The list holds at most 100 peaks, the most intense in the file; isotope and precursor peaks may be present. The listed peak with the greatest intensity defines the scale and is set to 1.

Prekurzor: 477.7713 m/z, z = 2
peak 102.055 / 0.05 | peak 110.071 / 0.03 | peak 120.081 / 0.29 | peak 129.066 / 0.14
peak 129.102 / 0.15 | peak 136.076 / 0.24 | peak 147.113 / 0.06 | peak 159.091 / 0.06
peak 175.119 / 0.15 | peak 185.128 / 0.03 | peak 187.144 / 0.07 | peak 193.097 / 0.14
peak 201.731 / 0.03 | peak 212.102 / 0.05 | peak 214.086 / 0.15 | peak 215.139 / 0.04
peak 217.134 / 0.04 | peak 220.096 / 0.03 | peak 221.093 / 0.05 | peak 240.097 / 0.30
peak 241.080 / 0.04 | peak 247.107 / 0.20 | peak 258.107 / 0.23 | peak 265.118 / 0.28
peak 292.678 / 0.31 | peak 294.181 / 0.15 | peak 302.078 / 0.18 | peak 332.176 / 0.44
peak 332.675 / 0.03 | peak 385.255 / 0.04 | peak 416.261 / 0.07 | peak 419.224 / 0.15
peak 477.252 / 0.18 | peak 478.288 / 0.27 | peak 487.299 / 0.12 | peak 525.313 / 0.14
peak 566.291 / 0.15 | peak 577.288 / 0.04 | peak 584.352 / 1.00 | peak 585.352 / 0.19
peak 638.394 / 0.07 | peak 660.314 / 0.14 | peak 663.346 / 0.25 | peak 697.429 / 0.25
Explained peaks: 175.12 y1 +R, 416.26 y3 +QI, 487.30 y4 +A, 584.35 y5 +P, 292.68 y5++, 697.43 y6 +L, 258.11 b2 +EQ, 240.10 b2-H2O, 241.08 b2-NH3, 102.06 a1, 585.35 y5 isotope
Proposed peptide: EQLPAQIR - 0.99
Mods: none; Theoretical neutral mass: 953.5294 Da; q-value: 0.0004; From protein: Nuclease SbcCD subunit C (BSQ49_02270, A0A3Q8CCD0); Location: 1010-1017; Organism: Liquorilactobacillus hordei; Neutral mass: 953.528 Da; Residues the ladder does not order: E1-Q2, Q6-I7

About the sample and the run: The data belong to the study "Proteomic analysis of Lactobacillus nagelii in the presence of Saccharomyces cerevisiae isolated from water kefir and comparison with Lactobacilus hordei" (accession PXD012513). Sample conditions: organism: Liquorilactobacillus hordei; strain: TMW 1.1822; material: whole culture cells; treatment: none (single culture); time: 10 hour; medium: water kefir medium. Proteins were proteolysed with trypsin. Recorded with HCD fragmentation (instrument: Q Exactive HF).